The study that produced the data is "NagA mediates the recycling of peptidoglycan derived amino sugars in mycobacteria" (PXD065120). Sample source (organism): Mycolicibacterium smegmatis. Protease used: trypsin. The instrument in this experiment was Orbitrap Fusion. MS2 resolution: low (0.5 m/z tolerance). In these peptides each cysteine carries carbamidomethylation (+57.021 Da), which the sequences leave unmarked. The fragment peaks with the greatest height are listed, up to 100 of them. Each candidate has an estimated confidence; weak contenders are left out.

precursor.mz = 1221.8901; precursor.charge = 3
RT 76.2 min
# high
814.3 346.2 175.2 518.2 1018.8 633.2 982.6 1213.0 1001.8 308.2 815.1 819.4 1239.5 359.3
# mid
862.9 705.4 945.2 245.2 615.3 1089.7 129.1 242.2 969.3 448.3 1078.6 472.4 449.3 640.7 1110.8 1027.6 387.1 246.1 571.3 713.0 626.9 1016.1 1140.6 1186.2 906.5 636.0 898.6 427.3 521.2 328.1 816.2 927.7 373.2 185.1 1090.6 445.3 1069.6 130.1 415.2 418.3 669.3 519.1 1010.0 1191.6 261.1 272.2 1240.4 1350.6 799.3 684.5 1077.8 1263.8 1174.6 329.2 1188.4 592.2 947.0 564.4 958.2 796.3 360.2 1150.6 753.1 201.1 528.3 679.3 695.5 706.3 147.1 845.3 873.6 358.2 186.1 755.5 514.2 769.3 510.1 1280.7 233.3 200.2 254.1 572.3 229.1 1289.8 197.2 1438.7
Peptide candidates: {"AHVFHSWSAQEEISPM[+15.9949]TVTAAQGSYLWDGDGNR": "high, 98%"}
Modifications: oxidation on M16; Chemical formula: C160H231N45O53S; Mass error: +0.0 ppm; Intensity explained: 27%; Backbone bonds with an ion: 16 of 32; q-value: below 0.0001; Protein match: Adenosylmethionine--8-amino-7-oxononanoate transaminase (MSMEG_2450, A0QV52); Precursor neutral mass: 3662.648 Da; Residues whose order the peaks leave open: A1-V3, F4-H5, W7-E11, I13-M16, T17-V18, G23-L26, G29-D30, G31-N32
Annotated peaks: y(1) +R at 175.2; y(3) +GN at 346.2; y(5) +GD at 518.2; y(6) +D at 633.2; y(7) +W at 819.4; y(11) at 1239.5; y(12)^2 +Q at 684.5; y(13) +A at 1438.7; y(14)^2 +A at 755.5; b(3) +AHV at 308.2; b(5) +FH at 592.2; b(6) +S at 679.3; b(11) at 1280.7; b(12)^2 +E at 705.4; b(16)^2 at 927.7; b(18)^2 +TV at 1027.6; b(22)^2 at 1213.0; y(2)-17 at 272.2; y(6)-18 at 615.3; y(12)-17 at 1350.6; y(5) M+1 at 519.1; y(11) M+1 at 1240.4